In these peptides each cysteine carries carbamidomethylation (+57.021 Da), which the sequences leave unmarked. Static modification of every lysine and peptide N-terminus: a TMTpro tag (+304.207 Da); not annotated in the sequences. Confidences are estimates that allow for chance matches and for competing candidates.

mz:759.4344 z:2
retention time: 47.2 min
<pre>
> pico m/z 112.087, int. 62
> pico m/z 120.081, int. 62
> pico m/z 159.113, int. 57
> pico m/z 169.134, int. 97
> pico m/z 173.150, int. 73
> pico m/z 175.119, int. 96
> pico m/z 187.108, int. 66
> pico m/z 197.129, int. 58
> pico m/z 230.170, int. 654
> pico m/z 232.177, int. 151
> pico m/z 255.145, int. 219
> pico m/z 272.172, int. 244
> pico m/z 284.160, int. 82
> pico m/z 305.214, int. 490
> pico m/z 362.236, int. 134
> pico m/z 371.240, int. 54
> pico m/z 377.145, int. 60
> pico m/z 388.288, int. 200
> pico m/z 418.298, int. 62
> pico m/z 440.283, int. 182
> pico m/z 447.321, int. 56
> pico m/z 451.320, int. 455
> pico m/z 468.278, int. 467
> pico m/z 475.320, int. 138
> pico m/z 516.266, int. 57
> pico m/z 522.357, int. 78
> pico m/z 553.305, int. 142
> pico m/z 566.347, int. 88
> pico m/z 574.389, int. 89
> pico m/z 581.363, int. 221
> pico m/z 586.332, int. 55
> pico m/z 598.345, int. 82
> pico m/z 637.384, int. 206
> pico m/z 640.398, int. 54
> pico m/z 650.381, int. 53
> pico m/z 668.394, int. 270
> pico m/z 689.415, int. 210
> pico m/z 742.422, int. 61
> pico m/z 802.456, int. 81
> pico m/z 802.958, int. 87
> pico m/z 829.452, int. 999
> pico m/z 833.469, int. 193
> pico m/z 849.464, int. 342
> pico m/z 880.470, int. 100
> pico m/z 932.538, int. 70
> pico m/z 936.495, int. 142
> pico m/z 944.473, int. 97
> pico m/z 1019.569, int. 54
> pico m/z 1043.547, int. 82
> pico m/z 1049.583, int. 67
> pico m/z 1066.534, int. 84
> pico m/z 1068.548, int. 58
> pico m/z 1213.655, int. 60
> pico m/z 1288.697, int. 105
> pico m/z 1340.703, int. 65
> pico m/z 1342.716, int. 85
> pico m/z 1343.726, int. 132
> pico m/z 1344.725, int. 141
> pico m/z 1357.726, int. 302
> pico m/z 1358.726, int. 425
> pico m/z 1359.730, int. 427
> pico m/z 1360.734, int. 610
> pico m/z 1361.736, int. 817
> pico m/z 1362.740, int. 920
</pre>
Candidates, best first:
- GLVDSGVSQVPR (0.99)
Calculated monoisotopic mass: 1516.8534 Da
Error: +0.6 ppm
Intensity explained: 27%
Precursor neutral mass: 1516.854 Da
Order not shown by the fragments: none
Peaks accounted for: {"829.452": "y8", "305.214": "intact tag", "272.172": "y2", "255.145": "y2-NH3", "689.415": "b4", "833.469": "b6", "475.320": "b2", "362.236": "b1", "944.473": "y9", "175.119": "y1", "574.389": "b3", "1043.547": "y10", "932.538": "b7", "112.087": "R-NH3 immonium", "742.422": "y7", "447.321": "a2", "586.332": "y5", "1019.569": "b8", "371.240": "y3"}

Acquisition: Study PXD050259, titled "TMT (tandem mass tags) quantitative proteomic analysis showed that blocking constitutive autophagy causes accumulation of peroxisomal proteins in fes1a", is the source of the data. The sample analysed here came from Arabidopsis thaliana. Sample conditions: material: seedlings; medium: MS solid medium. The peptides result from digestion with trypsin. Instrument: Q Exactive HF, HCD.